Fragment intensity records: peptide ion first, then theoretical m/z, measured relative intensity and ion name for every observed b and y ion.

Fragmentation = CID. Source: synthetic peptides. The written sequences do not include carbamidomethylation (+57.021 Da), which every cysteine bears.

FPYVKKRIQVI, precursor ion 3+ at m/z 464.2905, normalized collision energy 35
* 132.102	47 <y(1)+>
* 231.170	98 <y(2)+>
* 245.128	403 <b(2)+>
* 318.181	17 <b(5)++>
* 359.229	14 <y(3)+>
* 378.758	154 <y(6)++>
* 408.192	123 <b(3)+>
* 442.806	247 <y(7)++>
* 460.279	1 <b(7)++>
* 472.313	9 <y(4)+>
* 492.340	287 <y(8)++>
* 507.260	132 <b(4)+>
* 516.821	82 <b(8)++>
* 573.872	3796 <y(9)++>
* 580.851	427 <b(9)++>
* 622.398	9999 <y(10)++>
* 628.414	80 <y(5)+>
* 630.385	2932 <b(10)++>
* 635.355	49 <b(5)+>
* 756.509	91 <y(6)+>
* 763.450	9 <b(6)+>
* 884.604	32 <y(7)+>
* 983.672	17 <y(8)+>
* 1032.635	2 <b(8)+>
* 1160.694	1 <b(9)+>

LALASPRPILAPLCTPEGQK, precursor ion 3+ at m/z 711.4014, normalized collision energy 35
* 275.171	20 <y(2)+>
* 298.213	432 <b(3)+>
* 330.172	7 <y(6)++>
* 332.193	115 <y(3)+>
* 355.221	33 <b(7)++>
* 369.250	394 <b(4)+>
* 403.748	69 <b(8)++>
* 410.187	244 <y(7)++>
* 456.282	398 <b(5)+>
* 460.290	914 <b(9)++>
* 461.235	138 <y(4)+>
* 515.255	9999 <y(9)++>
* 516.832	1321 <b(10)++>
* 550.774	1662 <y(10)++>
* 552.350	1689 <b(11)++>
* 558.288	906 <y(5)+>
* 600.877	1021 <b(12)++>
* 607.316	150 <y(11)++>
* 657.419	1188 <b(13)++>
* 659.336	974 <y(6)+>
* 737.434	610 <b(14)++>
* 787.958	779 <b(15)++>
* 790.435	79 <y(14)++>
* 806.488	201 <b(8)+>
* 819.367	1677 <y(7)+>
* 836.484	76 <b(16)++>
* 838.961	1797 <y(15)++>
* 882.477	3615 <y(16)++>
* 901.006	73 <b(17)++>
* 917.996	2751 <y(17)++>
* 919.572	742 <b(9)+>
* 929.516	122 <b(18)++>
* 932.451	379 <y(8)+>
* 974.538	3200 <y(18)++>
* 1029.503	2968 <y(9)+>
* 1032.656	817 <b(10)+>
* 1100.541	226 <y(10)+>
* 1103.693	3706 <b(11)+>
* 1200.746	13 <b(12)+>
* 1213.625	27 <y(11)+>
* 1313.830	56 <b(13)+>
* 1423.761	5 <y(13)+>
* 1473.861	2 <b(14)+>
* 1574.909	10 <b(15)+>

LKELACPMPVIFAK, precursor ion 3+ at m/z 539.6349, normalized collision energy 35
* 183.113	16 <y(3)++>
* 186.118	6 <b(3)++>
* 218.150	30 <y(2)+>
* 239.655	13 <y(4)++>
* 242.186	162 <b(2)+>
* 278.179	23 <b(5)++>
* 289.189	8 <y(5)++>
* 337.715	1670 <y(6)++>
* 358.194	1254 <b(6)++>
* 365.218	151 <y(3)+>
* 371.229	78 <b(3)+>
* 403.236	54 <y(7)++>
* 406.720	1062 <b(7)++>
* 451.762	2539 <y(8)++>
* 472.241	4250 <b(8)++>
* 478.302	306 <y(4)+>
* 484.313	313 <b(4)+>
* 520.767	406 <b(9)++>
* 531.777	812 <y(9)++>
* 555.350	601 <b(5)+>
* 567.296	287 <y(10)++>
* 570.301	140 <b(10)++>
* 577.371	193 <y(5)+>
* 623.838	37 <y(11)++>
* 626.843	119 <b(11)++>
* 674.424	9999 <y(6)+>
* 688.359	404 <y(12)++>
* 700.377	89 <b(12)++>
* 715.381	1836 <b(6)+>
* 735.896	297 <b(13)++>
* 752.407	128 <y(13)++>
* 805.464	133 <y(7)+>
* 812.433	74 <b(7)+>
* 902.517	2115 <y(8)+>
* 943.474	745 <b(8)+>
* 1040.527	3 <b(9)+>
* 1062.547	10 <y(9)+>
* 1139.595	8 <b(10)+>
* 1252.679	2 <b(11)+>

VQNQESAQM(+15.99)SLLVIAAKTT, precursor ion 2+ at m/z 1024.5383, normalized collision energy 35
* 342.177	356 <b(3)+>
* 349.208	1701 <y(3)+>
* 420.245	3122 <y(4)+>
* 465.305	159 <y(9)++>
* 470.236	787 <b(4)+>
* 491.282	9999 <y(5)+>
* 582.339	735 <y(11)++>
* 599.278	2430 <b(5)+>
* 604.366	9247 <y(6)+>
* 646.368	207 <y(12)++>
* 681.887	369 <y(13)++>
* 686.310	1532 <b(6)+>
* 703.435	4914 <y(7)+>
* 725.403	319 <y(14)++>
* 757.348	1114 <b(7)+>
* 789.924	994 <y(15)++>
* 816.519	3283 <y(8)+>
* 853.953	935 <y(16)++>
* 885.406	1348 <b(8)+>
* 910.975	1875 <y(17)++>
* 914.485	355 <b(17)++>
* 929.603	1246 <y(9)+>
* 965.009	2925 <b(18)++>
* 975.004	929 <y(18)++>
* 1016.635	4387 <y(10)+>
* 1032.442	330 <b(9)+>
* 1119.474	776 <b(10)+>
* 1163.670	1000 <y(11)+>
* 1232.558	1577 <b(11)+>
* 1291.729	2920 <y(12)+>
* 1345.642	2239 <b(12)+>
* 1362.766	1072 <y(13)+>
* 1444.710	4277 <b(13)+>
* 1449.798	1787 <y(14)+>
* 1557.794	3901 <b(14)+>
* 1578.841	1774 <y(15)+>
* 1628.831	1238 <b(15)+>
* 1699.868	330 <b(16)+>

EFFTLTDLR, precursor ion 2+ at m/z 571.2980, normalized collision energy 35
* 175.119	193 <y(1)+>
* 252.642	7 <y(4)++>
* 277.118	629 <b(2)+>
* 288.203	711 <y(2)+>
* 309.184	5 <y(5)++>
* 359.708	85 <y(6)++>
* 403.230	2981 <y(3)+>
* 424.187	648 <b(3)+>
* 433.243	1209 <y(7)++>
* 504.278	9999 <y(4)+>
* 506.777	57 <y(8)++>
* 525.234	420 <b(4)+>
* 617.362	4201 <y(5)+>
* 638.318	796 <b(5)+>
* 718.409	3103 <y(6)+>
* 739.366	241 <b(6)+>
* 854.393	136 <b(7)+>
* 865.478	2199 <y(7)+>
* 967.477	97 <b(8)+>
* 1012.546	27 <y(8)+>

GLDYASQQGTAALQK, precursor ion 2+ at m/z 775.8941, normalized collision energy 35
* 275.171	1463 <y(2)+>
* 286.140	604 <b(3)+>
* 388.255	3706 <y(3)+>
* 449.203	771 <b(4)+>
* 459.293	5810 <y(4)+>
* 516.278	702 <y(10)++>
* 520.240	3459 <b(5)+>
* 530.330	3359 <y(5)+>
* 607.272	1384 <b(6)+>
* 631.377	1814 <y(6)+>
* 633.328	3305 <y(12)++>
* 688.399	9486 <y(7)+>
* 690.841	3073 <y(13)++>
* 735.331	2998 <b(7)+>
* 747.383	417 <y(14)++>
* 816.457	4340 <y(8)+>
* 863.389	4023 <b(8)+>
* 920.411	1093 <b(9)+>
* 944.516	3254 <y(9)+>
* 1021.458	1321 <b(10)+>
* 1031.548	9999 <y(10)+>
* 1092.496	3388 <b(11)+>
* 1102.585	3874 <y(11)+>
* 1163.533	3813 <b(12)+>
* 1265.648	310 <y(12)+>
* 1276.617	2871 <b(13)+>
* 1380.675	70 <y(13)+>
* 1404.675	2802 <b(14)+>

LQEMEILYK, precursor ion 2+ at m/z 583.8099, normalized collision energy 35
* 242.150	2268 <b(2)+>
* 268.676	9 <y(4)++>
* 310.176	669 <y(2)+>
* 333.197	11 <y(5)++>
* 371.193	749 <b(3)+>
* 398.717	58 <y(6)++>
* 423.260	699 <y(3)+>
* 463.239	74 <y(7)++>
* 502.233	250 <b(4)+>
* 527.268	975 <y(8)++>
* 536.344	570 <y(4)+>
* 631.276	188 <b(5)+>
* 665.387	608 <y(5)+>
* 744.360	306 <b(6)+>
* 796.427	1954 <y(6)+>
* 857.444	504 <b(7)+>
* 925.470	9999 <y(7)+>
* 1020.507	420 <b(8)+>
* 1053.529	214 <y(8)+>

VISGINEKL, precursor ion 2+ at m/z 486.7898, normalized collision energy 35
* 213.160	2861 <b(2)+>
* 252.145	7 <y(4)++>
* 260.197	204 <y(2)+>
* 300.192	404 <b(3)+>
* 308.687	9 <y(5)++>
* 337.198	38 <y(6)++>
* 357.213	221 <b(4)+>
* 380.714	544 <y(7)++>
* 389.239	129 <y(3)+>
* 421.243	674 <b(8)++>
* 437.256	204 <y(8)++>
* 470.297	456 <b(5)+>
* 503.282	680 <y(4)+>
* 584.340	79 <b(6)+>
* 616.366	187 <y(5)+>
* 673.388	857 <y(6)+>
* 713.383	306 <b(7)+>
* 760.420	9999 <y(7)+>
* 841.478	618 <b(8)+>
* 873.504	196 <y(8)+>

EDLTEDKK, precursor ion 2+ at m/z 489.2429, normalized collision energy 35
* 147.113	1262 <y(1)+>
* 245.077	7421 <b(2)+>
* 260.142	304 <y(4)++>
* 275.208	590 <y(2)+>
* 310.666	467 <y(5)++>
* 358.161	9335 <b(3)+>
* 367.208	292 <y(6)++>
* 390.235	782 <y(3)+>
* 416.190	654 <b(7)++>
* 424.722	1623 <y(7)++>
* 459.209	6064 <b(4)+>
* 519.277	615 <y(4)+>
* 588.251	9999 <b(5)+>
* 620.325	185 <y(5)+>
* 703.278	694 <b(6)+>
* 733.409	723 <y(6)+>
* 831.373	1234 <b(7)+>
* 848.436	1114 <y(7)+>

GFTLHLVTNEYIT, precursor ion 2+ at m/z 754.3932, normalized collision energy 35
* 233.150	340 <y(2)+>
* 306.145	73 <b(3)+>
* 335.190	8 <b(6)++>
* 396.213	478 <y(3)+>
* 419.229	78 <b(4)+>
* 435.248	93 <b(8)++>
* 492.269	151 <b(9)++>
* 525.255	579 <y(4)+>
* 545.282	61 <y(9)++>
* 556.790	371 <b(10)++>
* 638.322	8002 <b(11)++>
* 639.298	1294 <y(5)+>
* 652.348	813 <y(11)++>
* 669.372	457 <b(6)+>
* 694.864	9999 <b(12)++>
* 725.882	183 <y(12)++>
* 740.346	1943 <y(6)+>
* 768.440	2436 <b(7)+>
* 839.415	202 <y(7)+>
* 869.488	925 <b(8)+>
* 952.499	177 <y(8)+>
* 983.531	983 <b(9)+>
* 1089.557	146 <y(9)+>
* 1112.573	1553 <b(10)+>
* 1202.642	62 <y(10)+>
* 1275.637	3098 <b(11)+>
* 1303.689	60 <y(11)+>
* 1388.721	95 <b(12)+>